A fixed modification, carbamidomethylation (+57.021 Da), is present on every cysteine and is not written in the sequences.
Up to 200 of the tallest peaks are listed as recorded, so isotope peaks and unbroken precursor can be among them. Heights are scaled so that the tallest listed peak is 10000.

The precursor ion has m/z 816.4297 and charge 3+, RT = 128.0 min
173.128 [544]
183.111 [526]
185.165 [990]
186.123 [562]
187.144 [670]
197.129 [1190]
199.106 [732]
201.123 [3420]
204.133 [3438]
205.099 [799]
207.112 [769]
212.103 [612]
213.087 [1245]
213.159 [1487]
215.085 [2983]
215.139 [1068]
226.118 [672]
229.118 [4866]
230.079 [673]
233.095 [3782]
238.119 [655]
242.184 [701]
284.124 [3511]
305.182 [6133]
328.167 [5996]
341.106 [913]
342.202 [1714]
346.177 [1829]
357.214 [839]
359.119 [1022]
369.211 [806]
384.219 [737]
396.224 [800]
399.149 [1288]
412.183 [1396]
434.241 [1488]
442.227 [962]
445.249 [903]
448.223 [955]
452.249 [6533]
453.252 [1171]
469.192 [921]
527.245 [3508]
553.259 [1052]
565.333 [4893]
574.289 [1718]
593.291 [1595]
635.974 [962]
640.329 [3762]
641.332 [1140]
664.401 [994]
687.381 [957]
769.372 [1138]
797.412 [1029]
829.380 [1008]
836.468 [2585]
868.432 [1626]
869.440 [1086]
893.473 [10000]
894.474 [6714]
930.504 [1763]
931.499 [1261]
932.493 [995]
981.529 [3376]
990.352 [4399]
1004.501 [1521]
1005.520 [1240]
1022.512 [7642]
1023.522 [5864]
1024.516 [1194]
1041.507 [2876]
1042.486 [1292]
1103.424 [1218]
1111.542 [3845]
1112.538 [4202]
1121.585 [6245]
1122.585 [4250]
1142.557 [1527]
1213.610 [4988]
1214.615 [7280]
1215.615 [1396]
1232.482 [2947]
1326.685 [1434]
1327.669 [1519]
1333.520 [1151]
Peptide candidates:
1. MTIVEIKDPDAIVEGGDVLFTGK, high, 99%
Mods: none | Formula: C109H179N25O36S | Explained intensity: 67% | Cleavages seen: 16 of 22 | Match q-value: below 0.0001 | Order not fixed by the main ion series: M1-T2, K7-D8, P9-D10, G15-D17, G22-K23
Ion assignments: 893.473: y9+ | 1022.512: y10+ | 1214.615: b11+ M+1 | 894.474: y9+ M+1 | 452.249: y4+ | 1121.585: y11+ | 305.182: y3+ | 328.167: b3-H2O+ | 1023.522: y10+ M+1 | 1213.610: b11+ | 565.333: y5+ | 229.118: internal VE | 1122.585: y11+ M+1 | 233.095: b2+ | 284.124: internal PDA | 204.133: y2+ | 201.123: internal VE-CO | 215.085: b2-H2O+ | 346.177: b3+ | 930.504: b8+ | 574.289: b5+ | 342.202: internal IVE | 1142.557: b10+ | 1004.501: y10-H2O+ | 434.241: y4-H2O+ | 213.159: internal IV | 1326.685: b12+ | 1215.615: b11+ M+2 | 399.149: internal DPDA | 213.087: internal DP | 197.129: internal TI-H2O | 453.252: y4+ M+1 | 215.139: internal TI | 797.412: b15-H2O++ | 359.119: internal EGGD | 664.401: y6+ | 185.165: internal IV-CO | 687.381: b6+ | 445.249: b4+ | 357.214: internal IKD | 205.099: a2+ | 242.184: internal IK | 187.144: internal TI-CO | 186.123: y2-H2O+

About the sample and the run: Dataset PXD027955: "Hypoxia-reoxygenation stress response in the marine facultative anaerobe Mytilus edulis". The sample material stems from Mytilus edulis. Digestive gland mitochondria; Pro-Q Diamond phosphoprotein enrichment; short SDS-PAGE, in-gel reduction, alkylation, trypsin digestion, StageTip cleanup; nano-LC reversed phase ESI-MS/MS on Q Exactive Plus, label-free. Sample details: material: digestive gland mitochondria; extract: phosphoprotein enrichment; treatment: hypoxia-reoxygenation (10 min anoxia, 15 min reoxygenation). Digestion protease: trypsin.